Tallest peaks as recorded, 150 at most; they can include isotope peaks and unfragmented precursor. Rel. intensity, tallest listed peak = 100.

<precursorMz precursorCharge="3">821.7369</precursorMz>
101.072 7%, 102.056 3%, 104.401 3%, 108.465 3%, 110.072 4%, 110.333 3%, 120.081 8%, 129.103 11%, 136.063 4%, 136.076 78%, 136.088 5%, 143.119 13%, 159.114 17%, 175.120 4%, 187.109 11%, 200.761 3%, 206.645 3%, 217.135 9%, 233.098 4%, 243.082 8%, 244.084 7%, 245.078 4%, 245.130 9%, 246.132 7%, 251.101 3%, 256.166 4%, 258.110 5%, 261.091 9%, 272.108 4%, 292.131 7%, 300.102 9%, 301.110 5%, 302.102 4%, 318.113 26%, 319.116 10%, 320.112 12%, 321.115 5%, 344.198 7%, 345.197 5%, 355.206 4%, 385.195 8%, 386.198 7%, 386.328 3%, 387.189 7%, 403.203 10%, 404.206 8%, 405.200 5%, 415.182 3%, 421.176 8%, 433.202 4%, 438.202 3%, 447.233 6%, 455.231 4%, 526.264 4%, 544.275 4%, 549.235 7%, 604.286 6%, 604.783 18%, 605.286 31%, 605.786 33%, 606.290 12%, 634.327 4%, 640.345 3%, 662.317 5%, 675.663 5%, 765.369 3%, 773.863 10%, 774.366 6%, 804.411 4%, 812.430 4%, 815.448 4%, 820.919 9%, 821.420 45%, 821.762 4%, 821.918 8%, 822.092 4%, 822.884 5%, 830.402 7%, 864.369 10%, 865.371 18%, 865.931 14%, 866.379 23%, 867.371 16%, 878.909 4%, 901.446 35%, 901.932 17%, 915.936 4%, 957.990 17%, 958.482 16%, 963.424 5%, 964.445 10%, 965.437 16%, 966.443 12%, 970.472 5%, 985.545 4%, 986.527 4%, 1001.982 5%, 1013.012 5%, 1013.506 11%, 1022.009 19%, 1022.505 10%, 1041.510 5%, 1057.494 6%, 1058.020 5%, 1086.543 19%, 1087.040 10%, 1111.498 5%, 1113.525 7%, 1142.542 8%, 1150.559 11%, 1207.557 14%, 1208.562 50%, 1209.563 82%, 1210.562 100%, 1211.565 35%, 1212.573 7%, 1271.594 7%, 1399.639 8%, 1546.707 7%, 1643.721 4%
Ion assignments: 355.206 -> y(3)+; 970.472 -> y(8)+; 1041.510 -> y(9)+; 1142.542 -> y(10)+; 1271.594 -> y(11)+; 1399.639 -> y(12)+; 1546.707 -> y(13)+; 773.863 -> y(13)++; 830.402 -> y(14)++; 865.931 -> y(15)++; 901.446 -> y(16)++; 957.990 -> y(17)++; 1022.009 -> y(18)++; 1086.543 -> y(19)++; 292.131 -> b(3)+; 421.176 -> b(4)+; 549.235 -> b(5)+; 662.317 -> b(6)+; 129.103 -> y(1)-H2O+; 1013.012 -> y(18)-H2O++; 1013.506 -> y(18)-NH3++; 101.072 -> a(2)+; 634.327 -> a(6)+; 256.166 -> internal IAA; 387.189 -> internal EKE; 102.056 -> immonium E; 110.072 -> immonium H; 120.081 -> immonium F; 136.076 -> immonium Y; 774.366 -> y(13)++ isotope; 1022.505 -> y(18)++ isotope; 1087.040 -> y(19)++ isotope
Interpretation: AGYEQIAAIFQETADNEKEHAK
Confidence in the match: 0.99
Modified residues: none
Theoretical neutral mass: 2462.1714 Da
Mass error: +7.1 ppm
Share of listed intensity explained: 27%
Cleavages seen: 13 of 21
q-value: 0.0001
Observed mass: 2462.189 Da
Order not shown by the fragments: A1-Y3, D15-E19, H20-K22

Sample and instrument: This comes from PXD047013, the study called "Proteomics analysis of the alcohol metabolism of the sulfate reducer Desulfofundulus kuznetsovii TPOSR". Source organism: Desulfofundulus sp. TPOSR. Recorded for this sample: strain: TPOSR (DSM 110707); genome: GCF_011393055.1; material: cells; treatment: lactate (20 mM) as electron donor; time: mid-exponential phase. Proteins were digested with trypsin. MS/MS on Orbitrap Exploris 480, fragmentation by HCD.